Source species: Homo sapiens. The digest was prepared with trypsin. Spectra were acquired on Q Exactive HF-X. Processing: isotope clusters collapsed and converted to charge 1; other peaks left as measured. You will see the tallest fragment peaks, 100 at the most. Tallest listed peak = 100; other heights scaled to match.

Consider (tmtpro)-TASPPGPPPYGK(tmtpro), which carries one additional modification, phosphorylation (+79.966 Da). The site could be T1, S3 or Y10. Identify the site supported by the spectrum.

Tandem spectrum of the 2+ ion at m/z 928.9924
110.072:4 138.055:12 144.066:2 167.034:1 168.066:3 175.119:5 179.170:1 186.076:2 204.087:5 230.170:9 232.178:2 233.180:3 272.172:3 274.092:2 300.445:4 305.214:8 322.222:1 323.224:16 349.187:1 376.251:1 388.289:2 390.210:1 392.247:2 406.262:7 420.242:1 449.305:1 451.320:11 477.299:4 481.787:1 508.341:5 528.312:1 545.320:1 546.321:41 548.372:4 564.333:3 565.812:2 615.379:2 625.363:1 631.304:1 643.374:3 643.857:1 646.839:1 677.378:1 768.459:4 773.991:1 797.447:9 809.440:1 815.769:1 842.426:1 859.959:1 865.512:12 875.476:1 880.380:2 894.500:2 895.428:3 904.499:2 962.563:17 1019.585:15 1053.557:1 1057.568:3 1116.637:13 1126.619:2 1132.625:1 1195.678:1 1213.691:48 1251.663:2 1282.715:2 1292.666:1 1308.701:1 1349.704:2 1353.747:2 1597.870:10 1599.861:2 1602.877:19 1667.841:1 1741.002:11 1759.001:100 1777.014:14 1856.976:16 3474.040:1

The ion evidence from b1 at 406.262 and b2 at 477.299 matches a modified S3 and not a modification on T1. For y6 at 962.563, y7 at 1019.585 and y9 at 1213.691, S3 gives a match and placement on Y10 gives none. Localized to S3: (tmtpro)-TAS(ph)PPGPPPYGK(tmtpro).

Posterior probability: 99%
Assigned peaks: 451.320: y1, 508.341: y2, 768.459: y4, 865.512: y5, 962.563: y6, 481.787: y6++, 1019.585: y7, 1116.637: y8, 1213.691: y9, 406.262: b1, 477.299: b2, 895.428: b6, 1282.715: y10-H3PO4, 1353.747: y11-H3PO4, 677.378: y11-H3PO4++, 546.321: b3-H3PO4, 643.374: b4-H3PO4, 797.447: b6-H3PO4, 894.500: b7-H3PO4, 1251.663: b10-H3PO4, 1308.701: b11-H3PO4, 449.305: a2, 1856.976: precursor, 349.187: int PPGP, 305.214: tag ion